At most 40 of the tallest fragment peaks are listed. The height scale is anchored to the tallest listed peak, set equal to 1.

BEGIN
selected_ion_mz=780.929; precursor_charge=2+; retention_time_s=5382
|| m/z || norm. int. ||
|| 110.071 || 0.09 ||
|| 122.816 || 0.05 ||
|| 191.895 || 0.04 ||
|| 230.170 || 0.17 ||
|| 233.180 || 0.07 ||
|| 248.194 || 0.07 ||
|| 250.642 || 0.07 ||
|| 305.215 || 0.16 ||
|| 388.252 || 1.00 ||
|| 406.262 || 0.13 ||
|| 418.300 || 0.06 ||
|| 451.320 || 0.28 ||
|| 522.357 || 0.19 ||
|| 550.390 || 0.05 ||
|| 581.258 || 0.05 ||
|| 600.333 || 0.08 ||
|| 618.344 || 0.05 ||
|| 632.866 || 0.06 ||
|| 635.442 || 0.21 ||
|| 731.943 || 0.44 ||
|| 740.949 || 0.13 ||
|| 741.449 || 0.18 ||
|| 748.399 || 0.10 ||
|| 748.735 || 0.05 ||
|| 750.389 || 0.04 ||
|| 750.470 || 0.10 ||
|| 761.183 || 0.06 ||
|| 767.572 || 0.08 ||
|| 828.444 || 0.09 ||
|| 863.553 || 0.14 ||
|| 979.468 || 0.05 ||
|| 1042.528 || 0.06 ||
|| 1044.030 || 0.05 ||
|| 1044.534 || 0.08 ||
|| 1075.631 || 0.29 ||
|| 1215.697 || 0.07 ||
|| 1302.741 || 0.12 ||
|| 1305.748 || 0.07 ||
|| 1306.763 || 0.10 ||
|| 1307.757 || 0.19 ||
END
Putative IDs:
1. [+304.2071]-T[+79.9663]PDIDLAK[+304.2071], probability 0.99
PTMs: a TMTpro tag on the N-terminus, phosphorylation on T1 and a TMTpro tag on K8
Formula: C54[13C]14H116N11[15N]4O23P
Monoisotopic mass: 1559.8457 Da
Matched intensity: 37%
Backbone bonds with an ion: 6 of 7
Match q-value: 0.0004
Residues whose order the peaks leave open: P2-D3
Fragment assignments: 305.22 = cleaved tag, 451.32 = y1, 522.36 = y2, 600.33 = b3-H3PO4, 635.44 = y3, 731.94 = precursor-H3PO4 2+, 750.47 = y4, 828.44 = b5-H3PO4, 863.55 = y5, 1075.63 = y7

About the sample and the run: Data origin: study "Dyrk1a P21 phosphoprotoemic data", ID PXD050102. The sample derives from Mus musculus. Experimental condition: material: whole brain; time: postnatal day 21; extract: phosphopeptide immunoaffinity enrichment. The protease here was trypsin. Instrument and fragmentation method: Orbitrap Fusion, HCD.